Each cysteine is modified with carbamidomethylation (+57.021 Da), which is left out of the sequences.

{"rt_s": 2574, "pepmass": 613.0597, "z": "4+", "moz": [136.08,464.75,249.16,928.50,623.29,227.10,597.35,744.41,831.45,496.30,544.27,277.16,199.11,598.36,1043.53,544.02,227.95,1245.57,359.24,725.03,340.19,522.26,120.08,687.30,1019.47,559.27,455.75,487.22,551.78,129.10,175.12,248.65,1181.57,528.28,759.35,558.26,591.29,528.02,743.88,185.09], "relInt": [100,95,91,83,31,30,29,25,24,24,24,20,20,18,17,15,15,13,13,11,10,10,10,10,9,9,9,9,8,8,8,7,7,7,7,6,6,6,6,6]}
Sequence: YLPELM[Oxidation]AEKDSLDPSFTHALR, almost certain
Modifications: oxidation on M6
Error: +4.2 ppm
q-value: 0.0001
Order taken from the database: Y1-L2, P3-E8, K9-L12, A19-L20
Marked peaks: immonium Y 136.08, y8++ 464.75, a2 249.16, y8 928.50, internal PE 227.10, y5 597.35, y6 744.41, y7 831.45, y4 496.30, y19++++ isotope 544.27, b2 277.16, internal PE-CO 199.11, y9 1043.53, y19++++ 544.02, y3 359.24, y19+++ 725.03, internal LPE 340.19, y9++ 522.26, immonium F 120.08, internal PELM[Oxidation]AE 687.30, y8-H2O++ 455.75, internal PELM[Oxidation] 487.22, y1 175.12, y4++ 248.65, y13++ 743.88, internal PS 185.09

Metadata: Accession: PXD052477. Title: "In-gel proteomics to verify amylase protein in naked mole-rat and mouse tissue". The study covers Mus musculus and Heterocephalus glaber. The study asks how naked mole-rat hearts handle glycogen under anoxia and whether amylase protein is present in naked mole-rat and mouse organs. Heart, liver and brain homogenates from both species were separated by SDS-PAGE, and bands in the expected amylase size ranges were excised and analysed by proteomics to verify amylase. Recorded for this sample: extract: in-gel tryptic digest. Enzymatic digestion was performed using trypsin. Fragmentation: HCD; instrument: Orbitrap Exploris 480.